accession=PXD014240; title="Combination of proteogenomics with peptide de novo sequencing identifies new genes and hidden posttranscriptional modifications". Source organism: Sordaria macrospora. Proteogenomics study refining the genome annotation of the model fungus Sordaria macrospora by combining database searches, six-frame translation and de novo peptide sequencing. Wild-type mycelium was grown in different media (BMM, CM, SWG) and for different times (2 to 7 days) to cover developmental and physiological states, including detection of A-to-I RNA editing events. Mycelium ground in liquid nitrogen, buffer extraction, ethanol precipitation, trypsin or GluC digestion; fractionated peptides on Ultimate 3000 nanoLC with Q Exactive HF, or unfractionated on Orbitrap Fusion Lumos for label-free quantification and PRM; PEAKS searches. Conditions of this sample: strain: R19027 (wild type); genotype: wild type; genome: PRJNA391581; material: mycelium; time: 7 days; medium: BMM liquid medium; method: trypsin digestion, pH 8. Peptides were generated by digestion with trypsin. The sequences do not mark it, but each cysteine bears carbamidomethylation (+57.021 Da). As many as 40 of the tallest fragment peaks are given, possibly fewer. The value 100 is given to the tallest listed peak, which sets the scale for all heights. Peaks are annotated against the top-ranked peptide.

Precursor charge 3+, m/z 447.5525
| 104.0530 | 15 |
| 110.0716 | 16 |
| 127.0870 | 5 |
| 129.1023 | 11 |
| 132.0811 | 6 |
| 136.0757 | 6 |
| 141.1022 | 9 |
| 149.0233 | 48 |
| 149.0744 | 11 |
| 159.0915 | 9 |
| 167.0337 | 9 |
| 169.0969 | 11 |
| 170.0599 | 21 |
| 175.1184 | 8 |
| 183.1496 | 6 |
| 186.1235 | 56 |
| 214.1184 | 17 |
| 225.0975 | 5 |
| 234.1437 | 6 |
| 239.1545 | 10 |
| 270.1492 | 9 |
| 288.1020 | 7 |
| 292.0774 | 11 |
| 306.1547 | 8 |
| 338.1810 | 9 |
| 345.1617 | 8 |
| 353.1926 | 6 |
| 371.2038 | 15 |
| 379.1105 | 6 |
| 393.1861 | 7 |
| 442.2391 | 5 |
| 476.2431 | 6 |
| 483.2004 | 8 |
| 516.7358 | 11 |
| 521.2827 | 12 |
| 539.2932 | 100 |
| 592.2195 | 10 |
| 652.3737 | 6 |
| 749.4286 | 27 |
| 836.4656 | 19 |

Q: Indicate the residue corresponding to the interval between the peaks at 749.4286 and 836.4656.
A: The gap amounts to 87.0370; the matching residue is serine (S) at residue mass 87.0320.

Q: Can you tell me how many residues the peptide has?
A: 12 amino acid residues.

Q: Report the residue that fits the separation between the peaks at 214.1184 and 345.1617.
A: gap=131.0433; residue=methionine (M); residue mass=131.0405

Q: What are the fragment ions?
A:
M immonium 104.0530
H immonium 110.0716
y1-H2O 129.1023
internal PA-CO 141.1022
internal PA 169.0969
a2 186.1235
b2 214.1184
internal HS 225.0975
y2 234.1437
y5 2+ 270.1492
internal MC 292.0774
internal PAH 306.1547
b3 345.1617
y3-H2O 353.1926
y3 371.2038
internal MCS 379.1105
internal PAHS 393.1861
y4 442.2391
y5-H2O 521.2827
y5 539.2932
b5 592.2195
y6 652.3737
y7 749.4286
y8 836.4656

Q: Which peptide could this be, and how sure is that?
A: {"NVMCSPLPAHSK": 0.99}

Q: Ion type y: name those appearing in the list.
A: y2, y3, y4, y5, y6, y7 and y8.

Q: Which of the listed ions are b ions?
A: b2, b3 and b5.

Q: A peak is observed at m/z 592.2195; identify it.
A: You are looking at b5 at m/z 592.2195, which corresponds to the first 5 residues (NVMCS), charge 1+.